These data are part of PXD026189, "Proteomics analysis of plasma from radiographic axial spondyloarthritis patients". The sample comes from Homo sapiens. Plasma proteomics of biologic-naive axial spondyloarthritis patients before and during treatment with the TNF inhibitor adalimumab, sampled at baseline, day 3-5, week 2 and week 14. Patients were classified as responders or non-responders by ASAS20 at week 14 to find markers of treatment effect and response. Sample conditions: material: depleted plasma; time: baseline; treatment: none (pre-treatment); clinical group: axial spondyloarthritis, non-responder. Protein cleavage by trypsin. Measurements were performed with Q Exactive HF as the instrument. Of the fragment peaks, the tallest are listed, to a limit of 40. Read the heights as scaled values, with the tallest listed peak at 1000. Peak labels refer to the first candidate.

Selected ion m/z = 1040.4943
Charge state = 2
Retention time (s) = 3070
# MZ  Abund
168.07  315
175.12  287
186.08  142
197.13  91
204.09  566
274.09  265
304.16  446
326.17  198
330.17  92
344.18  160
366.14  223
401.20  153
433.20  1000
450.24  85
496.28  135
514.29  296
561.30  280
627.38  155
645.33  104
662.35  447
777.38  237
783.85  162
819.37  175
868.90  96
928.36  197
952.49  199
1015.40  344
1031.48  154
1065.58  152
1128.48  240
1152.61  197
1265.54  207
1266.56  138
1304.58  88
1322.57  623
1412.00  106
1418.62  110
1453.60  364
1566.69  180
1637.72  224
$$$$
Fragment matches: y1 +R at 175.12, y2 +E at 304.16, y3 +E at 433.20, y4 +K at 561.30, y5 +T at 662.35, y6 +D at 777.38, y7 +C[+47.9847] at 928.36, y8 +S at 1015.40, y9 +L at 1128.48, y10 +H at 1265.54, y11 +G at 1322.57, y12 +M at 1453.60, y13 +L at 1566.69, y13(2+) at 783.85, y14 +A at 1637.72, y14(2+) at 819.37, y15(2+) +V at 868.90, b3 +ITE at 344.18, b5 +VA at 514.29, b6 +L at 627.38, b9 +MGH at 952.49, b10 +L at 1065.58, b11 +S at 1152.61, b13 +C[+47.9847]D at 1418.62, y5-17 at 645.33, b2-18 at 197.13, b3-18 at 326.17, b5-18 at 496.28, precursor-18(2+) at 1031.48, int TEV at 330.17, int TEVA at 401.20
Best match: ITEVALMGHLSC[+47.9847]DTKEER
ID confidence: high, 90%
PTMs: trioxidation on C12
Theoretical neutral mass: 2078.9613 Da
Error: +6.1 ppm
Share of listed intensity explained: 80%
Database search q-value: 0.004
From protein: Apolipoprotein B-100 (APOB, P04114)
Position in protein: 1101-1118
Residues the ladder does not order: I1-E3